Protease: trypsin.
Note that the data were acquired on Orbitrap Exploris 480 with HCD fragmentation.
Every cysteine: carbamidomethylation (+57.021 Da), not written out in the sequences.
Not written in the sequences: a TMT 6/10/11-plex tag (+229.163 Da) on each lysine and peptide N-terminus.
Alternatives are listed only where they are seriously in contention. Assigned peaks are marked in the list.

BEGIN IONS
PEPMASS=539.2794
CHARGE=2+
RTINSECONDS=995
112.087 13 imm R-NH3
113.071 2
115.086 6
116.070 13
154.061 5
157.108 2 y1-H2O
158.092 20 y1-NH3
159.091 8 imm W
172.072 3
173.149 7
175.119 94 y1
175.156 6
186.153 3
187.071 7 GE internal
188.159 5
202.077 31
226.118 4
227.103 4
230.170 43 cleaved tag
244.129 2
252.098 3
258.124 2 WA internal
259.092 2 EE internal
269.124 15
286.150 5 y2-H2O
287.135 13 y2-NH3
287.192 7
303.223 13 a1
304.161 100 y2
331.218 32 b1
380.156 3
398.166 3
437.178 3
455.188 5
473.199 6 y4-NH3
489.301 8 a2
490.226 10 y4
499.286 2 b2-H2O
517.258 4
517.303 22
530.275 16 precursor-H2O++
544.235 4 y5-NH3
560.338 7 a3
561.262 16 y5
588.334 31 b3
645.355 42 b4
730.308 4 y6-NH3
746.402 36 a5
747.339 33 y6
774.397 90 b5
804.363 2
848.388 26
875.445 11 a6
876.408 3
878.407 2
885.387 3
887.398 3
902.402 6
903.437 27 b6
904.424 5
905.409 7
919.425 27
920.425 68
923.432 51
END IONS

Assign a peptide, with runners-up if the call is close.
TWAGEER (0.99)

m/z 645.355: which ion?
m/z 645.355: b4, the first 4 residues (TWAG), charge 1+.

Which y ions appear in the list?
y1, y2, y4, y5 and y6.

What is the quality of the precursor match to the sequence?
The computed m/z is 539.2800; the error is therefore -1.0 ppm.

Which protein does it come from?
N-acetyltransferase (EG352_20015, A0AAD0Z0P3, Chryseobacterium indologenes), residues 29 to 35; it is shared, with other genes numbering 3.